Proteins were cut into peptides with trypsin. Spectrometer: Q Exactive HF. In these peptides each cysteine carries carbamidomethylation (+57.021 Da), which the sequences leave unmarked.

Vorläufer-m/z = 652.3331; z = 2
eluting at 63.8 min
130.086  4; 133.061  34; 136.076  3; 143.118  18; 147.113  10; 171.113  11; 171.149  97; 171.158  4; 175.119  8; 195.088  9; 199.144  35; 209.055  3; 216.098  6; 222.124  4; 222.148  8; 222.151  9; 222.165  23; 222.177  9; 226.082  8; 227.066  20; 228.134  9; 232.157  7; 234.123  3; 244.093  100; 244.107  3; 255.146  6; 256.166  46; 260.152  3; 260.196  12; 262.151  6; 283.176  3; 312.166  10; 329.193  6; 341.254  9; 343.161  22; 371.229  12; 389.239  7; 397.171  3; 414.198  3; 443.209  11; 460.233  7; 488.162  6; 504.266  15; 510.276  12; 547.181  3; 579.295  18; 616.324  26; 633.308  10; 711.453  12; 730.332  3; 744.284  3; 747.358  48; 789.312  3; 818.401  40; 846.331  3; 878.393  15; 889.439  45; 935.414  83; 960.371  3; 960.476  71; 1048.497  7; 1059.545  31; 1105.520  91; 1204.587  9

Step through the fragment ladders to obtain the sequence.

Charge 2+ and m/z 652.3331 put the neutral mass of the precursor at 1302.652 Da.

The y series goes from the C-terminus, and its starting value is water plus a proton (19.018):
y1 147.113: +128.095 = K
y2 260.196: +113.083 = L/I
y3 389.239: +129.043 = E
y4 504.266: +115.027 = D
y5 633.308: +129.042 = E
y6 747.358: +114.050 = N
y7 878.393: +131.035 = M
y8 935.414: +57.021 = G
y9 1048.497: +113.083 = L/I
y10 1105.520: +57.023 = G
y11 1204.587: +99.067 = V
MH+ - last y ion: 99.07 = V

b series, read from the N-terminus, beginning at a proton (1.007):
b2 199.144: +198.137 = possibly V + V
b3 256.166: +57.022 = G

The matching peptide is VVGLGMNEDELK; 1302.649 Da is its calculated mass. The masses do not tell L from I, so that choice is not read from the ladders.

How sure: 0.99
Peak annotations:
* 130.086 = y1-NH3
* 143.118 = internal GL-CO
* 147.113 = y1
* 171.113 = internal GL
* 171.149 = a2
* 199.144 = b2
* 228.134 = internal GLG
* 256.166 = b3
* 260.196 = y2
* 371.229 = y3-H2O
* 389.239 = y3
* 488.162 = internal NEDE
* 504.266 = y4
* 633.308 = y5
* 730.332 = y6-NH3
* 747.358 = y6
* 878.393 = y7
* 935.414 = y8
* 1048.497 = y9
* 1105.520 = y10
* 1204.587 = y11
Looks chimeric with: DQVAAAMGVMGPR [z=2] - y1 175.119, b2 244.093, y3 329.193, b3 343.161, b4 414.198, y4 460.233, y6 616.324, y8 818.401, y9 889.439, y10 960.476, y11 1059.545